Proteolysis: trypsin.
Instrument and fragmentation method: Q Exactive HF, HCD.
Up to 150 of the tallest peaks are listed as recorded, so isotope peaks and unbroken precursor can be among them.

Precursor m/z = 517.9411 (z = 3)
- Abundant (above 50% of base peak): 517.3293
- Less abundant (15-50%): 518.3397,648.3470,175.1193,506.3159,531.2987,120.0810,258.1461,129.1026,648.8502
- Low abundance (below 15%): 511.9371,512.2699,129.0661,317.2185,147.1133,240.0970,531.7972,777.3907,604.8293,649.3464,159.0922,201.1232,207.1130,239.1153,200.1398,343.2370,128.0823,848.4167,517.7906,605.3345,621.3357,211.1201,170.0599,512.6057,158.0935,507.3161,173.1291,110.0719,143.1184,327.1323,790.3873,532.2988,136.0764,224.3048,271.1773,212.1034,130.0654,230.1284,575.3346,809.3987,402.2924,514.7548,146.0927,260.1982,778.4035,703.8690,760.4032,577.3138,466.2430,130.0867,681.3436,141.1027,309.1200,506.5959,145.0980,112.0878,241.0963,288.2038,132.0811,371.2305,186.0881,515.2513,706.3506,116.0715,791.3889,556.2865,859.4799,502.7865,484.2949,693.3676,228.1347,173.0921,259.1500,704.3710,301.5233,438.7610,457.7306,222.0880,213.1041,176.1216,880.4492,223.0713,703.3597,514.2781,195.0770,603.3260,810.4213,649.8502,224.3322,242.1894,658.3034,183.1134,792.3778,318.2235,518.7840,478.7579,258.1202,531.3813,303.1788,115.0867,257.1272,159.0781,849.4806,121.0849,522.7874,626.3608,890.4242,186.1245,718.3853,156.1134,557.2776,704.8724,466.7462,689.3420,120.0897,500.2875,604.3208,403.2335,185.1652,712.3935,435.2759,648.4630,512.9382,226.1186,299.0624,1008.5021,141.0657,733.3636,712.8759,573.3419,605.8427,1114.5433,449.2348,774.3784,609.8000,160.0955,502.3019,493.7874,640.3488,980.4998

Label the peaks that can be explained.
y1 175.1193
y2 288.2038
y3 435.2759
y4 506.3159
y5 621.3357
y7^2 438.7610
y8^2 502.7865
y9^2 531.2987
y10^2 604.8293
y11^2 648.3470
b2 257.1272
b8^2 466.2430
b12^2 689.3420
y1-NH3 158.0935
y2-NH3 271.1773
y6-NH3 760.4032
y7-NH3 859.4799
y9-NH3^2 522.7874
y12-NH3^2 703.8690
b2-H2O 239.1153
b2-NH3 240.0970
b3-NH3 327.1323
b6-H2O 658.3034
b8-NH3^2 457.7306
b9-H2O^2 514.7548
prec-H2O^3 511.9371
internal-GQ 186.0881
internal-QV-CO 200.1398
internal-QV 228.1347
imm R-NH3 112.0878
imm F 120.0810
imm F isotope 121.0849
y1 isotope 176.1216
b8^2 isotope 466.7462
y4 isotope 507.3161
prec-H2O^3 isotope 512.2699
prec-H2O^3 2nd isotope 512.6057
prec-H2O^3 3rd isotope 512.9382
y9^2 isotope 531.7972
y9^2 2nd isotope 532.2988
y10^2 isotope 605.3345
y11^2 isotope 648.8502
y11^2 2nd isotope 649.3464
y11^2 3rd isotope 649.8502
y12-NH3^2 isotope 704.3710
y12-NH3^2 2nd isotope 704.8724

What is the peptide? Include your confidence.
* QQSFGQVRN[+0.9840]AFIR [0.98]

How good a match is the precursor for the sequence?
The mass error is +3.9 ppm, as the calculated m/z is 517.9391.

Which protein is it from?
TerD family protein (OGH68_10700, A0ABY6I829), residues 118 to 130.

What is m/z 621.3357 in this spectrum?
m/z 621.3357: y5, the last 5 residues (NAFIR), charge 1+.

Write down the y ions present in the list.
y1, y2, y3, y4, y5, y7, y8, y9, y10 and y11.